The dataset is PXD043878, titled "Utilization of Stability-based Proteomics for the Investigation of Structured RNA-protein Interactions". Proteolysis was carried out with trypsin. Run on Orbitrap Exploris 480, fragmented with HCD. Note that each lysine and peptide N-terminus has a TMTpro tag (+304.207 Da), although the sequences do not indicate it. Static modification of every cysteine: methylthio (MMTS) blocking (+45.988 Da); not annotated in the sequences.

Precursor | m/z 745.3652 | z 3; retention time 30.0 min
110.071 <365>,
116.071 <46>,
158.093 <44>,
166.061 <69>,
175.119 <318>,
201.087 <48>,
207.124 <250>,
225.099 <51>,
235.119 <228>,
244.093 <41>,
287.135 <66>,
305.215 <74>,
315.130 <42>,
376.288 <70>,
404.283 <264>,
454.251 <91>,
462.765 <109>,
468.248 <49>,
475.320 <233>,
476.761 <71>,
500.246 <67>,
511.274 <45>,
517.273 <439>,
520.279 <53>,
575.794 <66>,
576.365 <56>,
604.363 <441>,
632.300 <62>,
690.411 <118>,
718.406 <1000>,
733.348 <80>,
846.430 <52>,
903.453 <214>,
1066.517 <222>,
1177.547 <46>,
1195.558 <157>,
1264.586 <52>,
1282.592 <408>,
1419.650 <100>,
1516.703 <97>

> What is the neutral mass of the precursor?
2233.074 Da, i.e. (m/z − 1.00728) × 3.

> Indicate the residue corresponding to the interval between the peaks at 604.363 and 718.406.
The interval measures 114.043 and matches asparagine (N), residue mass 114.043.

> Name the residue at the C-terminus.
R, that is, arginine.

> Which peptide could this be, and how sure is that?
* VAENPHSEYGLTDNVER (prob. 99%)

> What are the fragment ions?
b4 718.41, b3 604.36, y4 517.27, y11 1282.59, immonium H 110.07, y1 175.12, b1 404.28, PH-CO internal 207.12, b2 475.32, PH internal 235.12, y9 1066.52, y8 903.45, y10 1195.56, a4 690.41, y12 1419.65, y13 1516.70, y6 733.35, intact tag 305.22, b6++ 476.76, a1 376.29, y4-NH3 500.25, y2-NH3 287.14, b8-H2O++ 575.79, y5 632.30, a3 576.37, b7++ 520.28, y11-H2O 1264.59, y7 846.43, HS internal 225.10, b6-NH3++ 468.25, AE internal 201.09, y10-H2O 1177.55, b7-H2O++ 511.27, y1-NH3 158.09, AEN internal 315.13, EN internal 244.09